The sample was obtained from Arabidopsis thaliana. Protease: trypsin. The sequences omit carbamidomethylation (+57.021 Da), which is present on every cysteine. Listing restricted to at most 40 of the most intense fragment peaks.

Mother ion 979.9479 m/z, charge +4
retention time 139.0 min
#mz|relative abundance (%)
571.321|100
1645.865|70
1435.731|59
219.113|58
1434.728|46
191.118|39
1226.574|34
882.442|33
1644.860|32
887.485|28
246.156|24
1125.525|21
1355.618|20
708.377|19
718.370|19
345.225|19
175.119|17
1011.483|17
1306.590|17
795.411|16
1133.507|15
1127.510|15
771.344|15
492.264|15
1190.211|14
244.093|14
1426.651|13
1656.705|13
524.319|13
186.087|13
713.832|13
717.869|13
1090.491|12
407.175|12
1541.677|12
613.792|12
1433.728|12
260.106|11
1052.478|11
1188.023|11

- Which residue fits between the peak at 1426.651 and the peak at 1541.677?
  Gap: 115.026 | Match: aspartate (D) | Residue mass: 115.027

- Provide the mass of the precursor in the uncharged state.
  The neutral mass is 3915.762 Da, from (m/z − 1.00728) × 4.

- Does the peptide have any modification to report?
  No.

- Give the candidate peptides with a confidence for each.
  {"FAMGLQDIDESVHVNAFSDALDDAETNESSHPEGIR": 0.99}

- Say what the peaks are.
  y(1) at 175.119, NA internal at 186.087, a(2) at 191.118, b(2) at 219.113, QD internal at 244.093, AMG internal at 260.106, y(3) at 345.225, b(4) at 407.175, y(5) at 571.321, y(11)^2+ at 613.792, y(6) at 708.377, y(13)^2+ at 713.832, y(14)^2+ at 771.344, y(7) at 795.411, y(8) at 882.442, y(9) at 1011.483, y(30)^3+ at 1090.491, y(10) at 1125.525, y(22)^2+ at 1188.023, y(11) at 1226.574, b(12) at 1306.590, y(12) at 1355.618, y(13) at 1426.651, y(14) at 1541.677, y(15) at 1656.705

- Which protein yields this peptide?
  SH3 domain-containing protein (TASH3, F4IL68), residues 504 to 539; it is shared, with other genes numbering 5.